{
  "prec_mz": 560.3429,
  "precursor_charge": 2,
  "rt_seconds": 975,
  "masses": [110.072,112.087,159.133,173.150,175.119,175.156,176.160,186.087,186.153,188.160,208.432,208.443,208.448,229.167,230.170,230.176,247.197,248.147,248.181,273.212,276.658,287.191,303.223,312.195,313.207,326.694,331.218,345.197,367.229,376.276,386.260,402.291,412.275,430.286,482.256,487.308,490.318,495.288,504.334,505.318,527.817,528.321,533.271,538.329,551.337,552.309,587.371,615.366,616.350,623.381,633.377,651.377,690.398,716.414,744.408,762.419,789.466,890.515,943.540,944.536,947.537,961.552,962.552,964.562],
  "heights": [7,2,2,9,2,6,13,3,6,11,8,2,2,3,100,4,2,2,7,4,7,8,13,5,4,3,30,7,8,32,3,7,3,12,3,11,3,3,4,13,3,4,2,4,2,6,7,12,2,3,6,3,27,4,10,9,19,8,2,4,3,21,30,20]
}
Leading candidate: [TMT6plex]-SLGEGAK[TMT6plex] (fairly confident, 90%)
Monoisotopic mass: 1118.6701 Da; Precursor mass error: +1.0 ppm; Backbone bonds with an ion: 4 of 6; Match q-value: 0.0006; Protein match: Rootletin (CROCC, Q5TZA2); Observed mass: 1118.671 Da
Peaks accounted for:
* 230.17 = intact tag
* 376.28 = y1
* 402.29 = a2
* 412.28 = b2-H2O
* 430.29 = b2
* 487.31 = b3
* 504.33 = y3
* 551.34 = parent-H2O++
* 615.37 = y4-H2O
* 616.35 = b4
* 633.38 = y4
* 690.40 = y5
* 716.41 = a6
* 744.41 = b6

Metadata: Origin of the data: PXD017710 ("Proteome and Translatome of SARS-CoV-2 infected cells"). Origin (species): Homo sapiens. Sample conditions: run type: fraction series; material: cells; fraction: 4. Enzyme: trypsin. Fragmentation was carried out by HCD, with Q Exactive HF as the instrument.